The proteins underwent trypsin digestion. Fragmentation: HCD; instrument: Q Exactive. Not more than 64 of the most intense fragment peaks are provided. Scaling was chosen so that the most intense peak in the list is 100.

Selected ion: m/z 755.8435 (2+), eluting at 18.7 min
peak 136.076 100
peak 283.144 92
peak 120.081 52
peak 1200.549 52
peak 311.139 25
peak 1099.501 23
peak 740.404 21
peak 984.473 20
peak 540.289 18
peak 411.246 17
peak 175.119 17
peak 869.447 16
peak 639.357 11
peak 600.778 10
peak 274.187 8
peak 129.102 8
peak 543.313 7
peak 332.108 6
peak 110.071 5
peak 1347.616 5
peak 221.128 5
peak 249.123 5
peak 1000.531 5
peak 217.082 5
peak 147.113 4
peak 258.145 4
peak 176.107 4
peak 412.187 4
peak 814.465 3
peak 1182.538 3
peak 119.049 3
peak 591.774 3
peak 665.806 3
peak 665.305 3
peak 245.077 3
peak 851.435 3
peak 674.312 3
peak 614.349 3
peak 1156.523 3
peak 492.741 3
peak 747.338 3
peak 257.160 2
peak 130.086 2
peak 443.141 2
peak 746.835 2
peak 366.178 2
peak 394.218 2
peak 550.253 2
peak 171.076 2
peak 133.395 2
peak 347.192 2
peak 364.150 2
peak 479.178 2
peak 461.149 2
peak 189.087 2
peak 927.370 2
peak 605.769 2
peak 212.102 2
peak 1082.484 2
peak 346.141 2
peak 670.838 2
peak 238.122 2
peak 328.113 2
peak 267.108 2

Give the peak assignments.
imm(H) = 110.071; imm(F) = 120.081; imm(Y) = 136.076; y1+ = 175.119; int TD-CO = 189.087; int TD = 217.082; int FT-CO = 221.128; int DE = 245.077; int FT = 249.123; y2-NH3+ = 257.160; int EH = 267.108; y2+ = 274.187; a2+ = 283.144; b2+ = 311.139; int TDD = 332.108; int FTD-H2O = 346.141; int FTD = 364.150; int VEH = 366.178; y3-NH3+ = 394.218; y3+ = 411.246; b3+ = 412.187; int TDDE = 461.149; int FTDD = 479.178; y8++ = 492.741; y4+ = 540.289; y9++ = 550.253; y10-H2O++ = 591.774; y10++ = 600.778; y5+ = 639.357; y11-H2O++ = 665.305; y11-H2O++ isotope = 665.806; y11++ = 674.312; y6+ = 740.404; precursor-H2O++ = 746.835; precursor-H2O++ isotope = 747.338; y7-H2O+ = 851.435; y7+ = 869.447; y8+ = 984.473; y9-NH3+ = 1082.484; y9+ = 1099.501; y10-H2O+ = 1182.538; y10+ = 1200.549; y11+ = 1347.616

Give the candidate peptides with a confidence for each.
YFTDDETVEHVR
Posterior probability: 0.99
Apparently also in the isolation window: NGPNEGESLAPVAEK, charge 2, m/z 756.37; its peaks: y1+ = 147.113; y3+ = 347.192; y5+ = 543.313; y6+ = 614.349; y8+ = 814.465; y10+ = 1000.531